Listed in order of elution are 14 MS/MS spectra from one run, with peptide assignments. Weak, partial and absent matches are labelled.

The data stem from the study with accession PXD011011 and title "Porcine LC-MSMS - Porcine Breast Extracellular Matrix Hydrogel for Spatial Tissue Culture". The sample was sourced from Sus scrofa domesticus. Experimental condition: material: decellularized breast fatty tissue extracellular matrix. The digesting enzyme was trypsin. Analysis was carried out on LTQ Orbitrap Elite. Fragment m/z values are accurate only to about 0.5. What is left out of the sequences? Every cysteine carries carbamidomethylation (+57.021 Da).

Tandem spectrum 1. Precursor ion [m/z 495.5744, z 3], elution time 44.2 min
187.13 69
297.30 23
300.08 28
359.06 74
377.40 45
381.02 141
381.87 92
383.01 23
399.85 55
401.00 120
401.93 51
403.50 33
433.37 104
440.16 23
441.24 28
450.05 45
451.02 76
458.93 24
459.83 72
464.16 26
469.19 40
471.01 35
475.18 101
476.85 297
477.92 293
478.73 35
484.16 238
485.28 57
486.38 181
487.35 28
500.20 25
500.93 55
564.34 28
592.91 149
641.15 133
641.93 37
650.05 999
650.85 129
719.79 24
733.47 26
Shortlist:
1. GENGKP[Oxidation]GPSGLNGER - 0.80
Peak labels: 475.18 y4; 564.34 y11++; 592.91 y12++; 650.05 y13++; 476.85 y14+++; 187.13 b2; 486.38 b5; 377.40 b8++; 641.15 y13-H2O++; 487.35 b5 13C

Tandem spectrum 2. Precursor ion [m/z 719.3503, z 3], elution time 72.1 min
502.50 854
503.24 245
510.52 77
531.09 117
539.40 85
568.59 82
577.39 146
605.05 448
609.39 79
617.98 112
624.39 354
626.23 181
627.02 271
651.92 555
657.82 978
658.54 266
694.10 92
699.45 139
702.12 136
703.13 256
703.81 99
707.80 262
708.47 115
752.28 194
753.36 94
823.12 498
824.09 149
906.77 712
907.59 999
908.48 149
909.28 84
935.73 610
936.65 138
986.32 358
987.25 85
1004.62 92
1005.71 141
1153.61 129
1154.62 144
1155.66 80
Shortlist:
1. GETGPAGRP[Oxidation]GEAGPPGPPGPAGEK - 0.30
2. GETGP[Oxidation]AGRPGEAGPPGPPGPAGEK - 0.10
Same sequence; the site is what is uncertain.
Peak labels (top candidate): 752.28 y8; 502.50 y11++; 531.09 y12++; 605.05 y20+++; 657.82 y22+++; 1153.61 b13; 577.39 b13++; 626.23 b14++; 703.13 b16++; 1005.71 b23++; 906.77 y20++ or y10; 753.36 y8 13C

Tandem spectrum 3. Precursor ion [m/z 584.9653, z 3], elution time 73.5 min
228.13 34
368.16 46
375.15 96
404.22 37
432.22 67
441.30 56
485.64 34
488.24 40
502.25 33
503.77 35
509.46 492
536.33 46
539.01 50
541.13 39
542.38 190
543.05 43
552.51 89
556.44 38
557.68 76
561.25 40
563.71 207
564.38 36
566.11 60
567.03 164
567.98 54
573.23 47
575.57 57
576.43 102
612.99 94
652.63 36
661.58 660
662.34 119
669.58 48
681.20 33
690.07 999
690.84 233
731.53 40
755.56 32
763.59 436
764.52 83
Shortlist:
1. AGVM[Oxidation]GPP[Oxidation]GSRGPTGPAGVR - 0.30
2. AGVM[Oxidation]GPPGSRGP[Oxidation]TGPAGVR - 0.10
Same sequence; the site is what is uncertain.
Peak labels (top candidate): 612.99 y13++; 661.58 y14++; 690.07 y15++; 763.59 y16++; 509.46 y16+++; 542.38 y17+++; 228.13 b3; 375.15 b4; 432.22 b5

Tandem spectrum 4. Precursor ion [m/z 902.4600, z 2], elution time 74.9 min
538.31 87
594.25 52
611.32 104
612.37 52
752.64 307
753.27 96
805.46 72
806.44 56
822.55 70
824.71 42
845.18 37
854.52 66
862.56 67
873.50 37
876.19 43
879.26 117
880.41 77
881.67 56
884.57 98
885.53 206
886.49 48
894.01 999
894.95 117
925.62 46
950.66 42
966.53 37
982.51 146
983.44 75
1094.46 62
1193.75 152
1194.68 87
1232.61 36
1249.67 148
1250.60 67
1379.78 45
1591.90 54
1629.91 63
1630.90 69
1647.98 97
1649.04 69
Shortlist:
1. RGPNGEVGSAGPP[Oxidation]GPP[Oxidation]GLR - 0.65
Peak labels: 822.55 y8; 950.66 y10; 1193.75 y13; 1379.78 y15; 1647.98 y18; 824.71 y18++; 611.32 b6; 854.52 b9; 925.62 b10; 982.51 b11; 1249.67 b14; 538.31 y5-NH3; 805.46 y8-NH3; 862.56 y9-NH3; 1630.90 y18-NH3; 594.25 b6-NH3; 1232.61 b14-NH3; 983.44 b11 13C; 1194.68 y13 13C; 1250.60 b14 13C; 1649.04 y18 13C

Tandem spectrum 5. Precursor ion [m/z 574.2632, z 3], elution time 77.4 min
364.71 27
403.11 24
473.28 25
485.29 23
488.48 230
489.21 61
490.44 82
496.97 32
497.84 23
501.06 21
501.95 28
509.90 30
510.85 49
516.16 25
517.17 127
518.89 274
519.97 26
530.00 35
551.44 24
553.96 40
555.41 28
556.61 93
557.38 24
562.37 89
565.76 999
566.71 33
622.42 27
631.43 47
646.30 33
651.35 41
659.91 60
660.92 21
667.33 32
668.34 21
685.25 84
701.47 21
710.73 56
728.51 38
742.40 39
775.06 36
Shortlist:
1. N[Deamidated]GETGPQGPPGPTGPGGDK - 0.95
Cleavages seen: 5 of 18
Source protein: Collagen type III alpha 1 chain (COL3A1, A0A8D2BLC3)
Order not shown by the fragments: N1-T4, G5-Q7, P9-G11, P12-G14, P15-K19
Peak labels: 473.28 y5; 728.51 y8; 490.44 y11++; 518.89 y12++; 403.11 b4; 685.25 b7; 742.40 b8; 488.48 b11-H2O++

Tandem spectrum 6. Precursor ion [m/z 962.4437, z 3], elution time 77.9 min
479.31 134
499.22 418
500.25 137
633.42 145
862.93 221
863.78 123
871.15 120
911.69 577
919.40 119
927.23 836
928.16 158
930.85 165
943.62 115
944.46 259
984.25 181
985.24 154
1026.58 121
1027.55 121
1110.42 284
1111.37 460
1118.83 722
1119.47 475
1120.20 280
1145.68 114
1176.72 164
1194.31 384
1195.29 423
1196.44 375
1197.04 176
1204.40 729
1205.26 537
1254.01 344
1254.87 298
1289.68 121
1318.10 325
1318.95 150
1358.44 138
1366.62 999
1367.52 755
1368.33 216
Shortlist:
1. GPPGAVGNP[Oxidation]GVNGAPGEAGRDGNP[Oxidation]GSDGPP[Oxidation]GR - 0.25
2. GPPGAVGNP[Oxidation]GVNGAP[Oxidation]GEAGRDGNPGSDGPP[Oxidation]GR - 0.10
Same sequence; the site is what is uncertain.
Peak labels (top candidate): 499.22 y5; 871.15 y9; 862.93 y18++; 927.23 y20++; 984.25 y21++; 1118.83 y24++; 1204.40 y26++; 1254.01 y27++; 943.62 y31+++; 479.31 b6; 919.40 b11; 1194.31 b27++; 633.42 b8-NH3; 500.25 y5 13C

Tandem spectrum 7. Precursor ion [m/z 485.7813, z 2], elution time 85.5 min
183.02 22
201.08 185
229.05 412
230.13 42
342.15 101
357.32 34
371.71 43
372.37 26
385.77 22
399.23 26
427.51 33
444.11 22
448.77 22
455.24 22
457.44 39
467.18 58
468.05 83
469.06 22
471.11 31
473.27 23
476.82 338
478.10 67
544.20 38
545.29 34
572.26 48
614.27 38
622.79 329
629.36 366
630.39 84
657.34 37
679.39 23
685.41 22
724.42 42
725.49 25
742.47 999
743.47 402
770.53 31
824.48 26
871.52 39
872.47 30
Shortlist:
1. VELGTNPLK - 0.99
Cleavages seen: 6 of 8
Order not shown by the fragments: T5-N6, P7-L8
Peak labels: 357.32 y3; 572.26 y5; 629.36 y6; 742.47 y7; 371.71 y7++; 871.52 y8; 229.05 b2; 342.15 b3; 399.23 b4; 614.27 b6; 824.48 b8; 724.42 y7-H2O; 201.08 a2; 476.82 prec-H2O++; 630.39 y6 13C; 725.49 y7-H2O 13C; 743.47 y7 13C

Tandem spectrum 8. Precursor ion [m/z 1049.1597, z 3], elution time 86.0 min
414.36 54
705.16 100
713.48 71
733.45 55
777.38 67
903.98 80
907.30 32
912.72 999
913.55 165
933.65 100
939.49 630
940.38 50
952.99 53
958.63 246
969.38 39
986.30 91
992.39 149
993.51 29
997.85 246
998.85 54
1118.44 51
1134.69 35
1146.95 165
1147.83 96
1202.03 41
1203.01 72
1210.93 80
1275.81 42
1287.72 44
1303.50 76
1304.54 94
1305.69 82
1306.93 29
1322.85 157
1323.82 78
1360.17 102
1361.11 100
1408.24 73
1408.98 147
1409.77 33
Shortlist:
1. GDTGPP[Oxidation]GQQGLQGLP[Oxidation]GTSGPP[Oxidation]GENGKP[Oxidation]GEP[Oxidation]GPK - 0.30
Peak labels: 414.36 y4; 713.48 y7; 705.16 y14++; 733.45 y15++; 912.72 y19++; 969.38 y20++; 997.85 y21++; 1118.44 y23++; 1146.95 y24++; 1210.93 y25++; 1303.50 y27++; 1408.24 y29++; 939.49 y29+++; 1322.85 b14; 1134.69 b12-H2O; 986.30 y31-H2O+++ or y31-NH3+++; 1323.82 b14 13C

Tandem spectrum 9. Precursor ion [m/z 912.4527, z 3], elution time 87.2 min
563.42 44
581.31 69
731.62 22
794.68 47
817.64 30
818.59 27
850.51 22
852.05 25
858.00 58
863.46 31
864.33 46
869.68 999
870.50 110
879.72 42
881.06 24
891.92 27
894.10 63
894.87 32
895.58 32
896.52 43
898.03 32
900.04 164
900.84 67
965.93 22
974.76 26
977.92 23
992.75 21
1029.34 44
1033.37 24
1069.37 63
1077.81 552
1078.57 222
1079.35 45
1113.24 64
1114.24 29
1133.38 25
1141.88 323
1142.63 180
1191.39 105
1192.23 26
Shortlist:
1. GAPGAVGAPGPAGANGDRGEAGPAGPAGPAGPR picked at isotope +1 - 0.90
Cleavages seen: 6 of 32
Source protein: Alpha2 chain of type I collagen (COL1A2, A0A1S7J1Y9)
Order not shown by the fragments: G1-A2, P3-A5, P9-P23, A24-R33
Peak labels: 850.51 y10; 1077.81 y25++; 1113.24 y26++; 1141.88 y27++; 1191.39 y28++; 869.68 y31+++; 581.31 b8

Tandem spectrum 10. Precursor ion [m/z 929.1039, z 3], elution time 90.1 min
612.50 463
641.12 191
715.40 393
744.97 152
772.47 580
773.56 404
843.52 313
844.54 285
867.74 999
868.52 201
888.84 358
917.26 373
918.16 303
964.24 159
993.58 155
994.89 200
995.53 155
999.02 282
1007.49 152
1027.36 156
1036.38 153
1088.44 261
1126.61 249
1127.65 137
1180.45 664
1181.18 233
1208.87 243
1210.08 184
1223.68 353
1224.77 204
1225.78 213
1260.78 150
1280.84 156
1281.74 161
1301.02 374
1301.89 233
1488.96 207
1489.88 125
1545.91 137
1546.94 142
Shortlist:
1. QGPSGPSGERGPP[Oxidation]GPMGPP[Oxidation]GLAGPP[Oxidation]GESGR - 0.30
Peak labels: 715.40 y7; 772.47 y8; 843.52 y9; 1126.61 y12; 1223.68 y13; 612.50 y13++; 1280.84 y14; 641.12 y14++; 888.84 y19++; 917.26 y20++; 994.89 y21++; 1088.44 y23++; 1180.45 y25++; 1208.87 y26++; 1301.02 y28++; 867.74 y28+++; 1007.49 b22++; 1036.38 b23++; 993.58 b11-NH3; 1127.65 y12 13C; 1224.77 y13 13C

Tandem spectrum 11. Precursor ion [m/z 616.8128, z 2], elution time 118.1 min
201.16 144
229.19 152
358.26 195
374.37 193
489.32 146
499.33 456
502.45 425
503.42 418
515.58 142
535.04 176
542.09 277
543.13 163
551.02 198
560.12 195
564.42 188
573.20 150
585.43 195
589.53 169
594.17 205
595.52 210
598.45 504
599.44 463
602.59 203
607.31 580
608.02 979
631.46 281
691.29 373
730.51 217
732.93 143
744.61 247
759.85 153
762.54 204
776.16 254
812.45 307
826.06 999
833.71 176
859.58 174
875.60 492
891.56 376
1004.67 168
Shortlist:
1. DLEMQIENLK - 0.98
Cleavages seen: 5 of 9
Order not shown by the fragments: D1-L2, Q5-I6, N8-K10
Peak labels: 374.37 y3; 744.61 y6; 875.60 y7; 1004.67 y8; 229.19 b2; 358.26 b3; 489.32 b4; 730.51 b6; 859.58 b7; 201.16 a2; 608.02 prec-H2O++

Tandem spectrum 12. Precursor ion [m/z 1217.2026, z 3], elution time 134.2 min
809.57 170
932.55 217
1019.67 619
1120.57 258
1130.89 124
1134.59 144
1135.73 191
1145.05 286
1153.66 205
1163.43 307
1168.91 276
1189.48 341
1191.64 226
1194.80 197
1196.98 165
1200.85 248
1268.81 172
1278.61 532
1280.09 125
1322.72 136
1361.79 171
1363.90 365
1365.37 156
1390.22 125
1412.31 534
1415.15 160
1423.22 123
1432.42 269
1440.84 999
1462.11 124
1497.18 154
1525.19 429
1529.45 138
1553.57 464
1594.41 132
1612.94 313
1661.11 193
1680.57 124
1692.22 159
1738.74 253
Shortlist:
1. GSQGSQGPAGPP[Oxidation]GPP[Oxidation]GPPGPPGPSGGGYDFGYEGDFYR - 0.30
Peak labels: 1153.66 y9; 1268.81 y10; 1019.67 y19++; 1145.05 y22++; 1278.61 y25++; 1363.90 y27++; 1412.31 y28++; 1553.57 y32++; 1661.11 y34++; 1191.64 b14; 1361.79 b16; 1612.94 b19; 1322.72 b30++; 1497.18 b33++; 1738.74 b37++; 1135.73 y9-H2O; 1680.57 y35-H2O++; 809.57 b10-H2O; 932.55 b22++ or y7-NH3; 1440.84 y29++ or b17-H2O

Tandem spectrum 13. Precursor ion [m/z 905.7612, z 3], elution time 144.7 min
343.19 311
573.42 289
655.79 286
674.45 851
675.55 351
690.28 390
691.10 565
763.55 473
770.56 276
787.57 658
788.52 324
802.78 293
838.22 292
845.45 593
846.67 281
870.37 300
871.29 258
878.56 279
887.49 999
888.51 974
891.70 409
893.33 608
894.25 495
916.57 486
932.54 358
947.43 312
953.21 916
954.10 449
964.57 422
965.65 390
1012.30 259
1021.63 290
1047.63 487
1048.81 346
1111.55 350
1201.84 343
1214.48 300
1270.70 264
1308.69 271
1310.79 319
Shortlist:
1. SRELDEYFAQANDQMEITDGLIR picked at isotope +1 - 0.85
2. SRELDEYFAQAN[Deamidated]DQMEITDGLIR - 0.10
A deamidated peptide is hard to tell from a heavier isotope of the unmodified one.
Cleavages seen: 12 of 22
Order not shown by the fragments: S1-Y7, Q10-A11, N12-D13, D19-L21
Peak labels (top candidate): 573.42 y5; 674.45 y6; 787.57 y7; 916.57 y8; 1047.63 y9; 802.78 y14++; 838.22 y15++; 893.33 b7; 1111.55 b9; 1310.79 b11; 655.79 b11++; 770.56 b13++; 964.57 b16++; 1214.48 b21++; 1270.70 b22++; 1012.30 b17-H2O++; 675.55 y6 13C; 788.52 y7 13C; 1048.81 y9 13C

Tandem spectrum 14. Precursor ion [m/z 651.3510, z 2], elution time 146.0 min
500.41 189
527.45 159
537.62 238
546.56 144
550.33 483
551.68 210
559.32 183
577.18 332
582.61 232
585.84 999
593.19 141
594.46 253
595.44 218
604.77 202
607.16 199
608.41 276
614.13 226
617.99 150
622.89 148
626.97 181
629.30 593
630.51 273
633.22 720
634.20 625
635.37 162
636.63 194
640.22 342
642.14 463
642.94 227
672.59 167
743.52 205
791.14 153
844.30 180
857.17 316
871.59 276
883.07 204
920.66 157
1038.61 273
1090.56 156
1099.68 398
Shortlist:
1. TQLDTLAQEVAL - 0.99
Cleavages seen: 3 of 11
Source protein: C-type lectin domain family 3 member B (CLEC3B, A0A4X1TEJ3)
Order not shown by the fragments: T1-L6, A7-Q8, E9-V10, A11-L12
Peak labels: 672.59 b6; 871.59 b8; 1099.68 b10; 559.32 y5 or b5; 743.52 y7 or b7; 642.14 prec-H2O++